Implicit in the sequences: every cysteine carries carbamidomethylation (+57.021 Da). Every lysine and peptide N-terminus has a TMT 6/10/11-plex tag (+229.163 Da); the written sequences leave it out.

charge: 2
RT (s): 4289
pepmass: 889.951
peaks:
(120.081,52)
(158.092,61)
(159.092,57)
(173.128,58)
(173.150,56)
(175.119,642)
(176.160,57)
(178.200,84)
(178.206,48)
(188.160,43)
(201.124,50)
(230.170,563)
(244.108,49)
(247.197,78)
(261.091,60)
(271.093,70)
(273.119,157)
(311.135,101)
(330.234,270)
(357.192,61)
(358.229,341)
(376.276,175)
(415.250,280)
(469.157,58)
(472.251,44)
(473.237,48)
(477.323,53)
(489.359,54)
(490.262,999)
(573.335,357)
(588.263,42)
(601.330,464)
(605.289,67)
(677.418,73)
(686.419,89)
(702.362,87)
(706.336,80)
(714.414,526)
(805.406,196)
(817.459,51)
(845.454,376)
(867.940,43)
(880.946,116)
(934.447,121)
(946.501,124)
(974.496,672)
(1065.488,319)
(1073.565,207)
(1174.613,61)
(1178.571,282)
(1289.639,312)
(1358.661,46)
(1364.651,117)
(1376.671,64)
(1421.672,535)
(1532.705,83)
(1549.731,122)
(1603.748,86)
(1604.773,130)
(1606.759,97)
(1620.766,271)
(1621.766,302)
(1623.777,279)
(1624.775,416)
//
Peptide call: QGWLMEVTDSLDR 99%
Mods: only the fixed ones | Monoisotopic mass: 1777.8872 Da | Share of listed intensity explained: 77% | Cleavages seen: 11 of 12 | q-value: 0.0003 | Protein match: Urocanate hydratase (Uroc1, Q8VC12) | Protein positions: 283-295 | Organism: Mus musculus | Residues the ladder does not order: L11-D12
Ions assigned: 158.09 y1-NH3; 159.09 imm(W); 173.13 internal VT-CO; 175.12 y1; 201.12 internal VT; 230.17 intact tag; 244.11 internal GW; 261.09 internal ME; 273.12 y2-NH3; 330.23 a1; 357.19 internal GWL; 358.23 b1; 415.25 b2; 472.25 y4-H2O; 473.24 y4-NH3; 490.26 y4; 573.34 a3; 588.26 y5-NH3; 601.33 b3; 605.29 y5; 686.42 a4; 706.34 y6; 714.41 b4; 805.41 y7; 817.46 a5; 845.45 b5; 880.95 precursor-H2O 2+; 934.45 y8; 946.50 a6; 974.50 b6; 1065.49 y9; 1073.57 b7; 1174.61 b8; 1178.57 y10; 1289.64 b9; 1358.66 b10-H2O; 1364.65 y11; 1376.67 b10; 1421.67 y12; 1604.77 b12

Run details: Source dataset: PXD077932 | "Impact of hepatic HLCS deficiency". Sample source (organism): Mus musculus. Conditions of this sample: run type: fraction series; material: liver; genotype: Hlcs floxed; time: 24 h fasted; tmt mix: eGFP-injected control and iCre-injected Hlcs liver knockout; fraction: 3. The digestion used trypsin. Fragmentation: HCD; instrument: Orbitrap Fusion Lumos.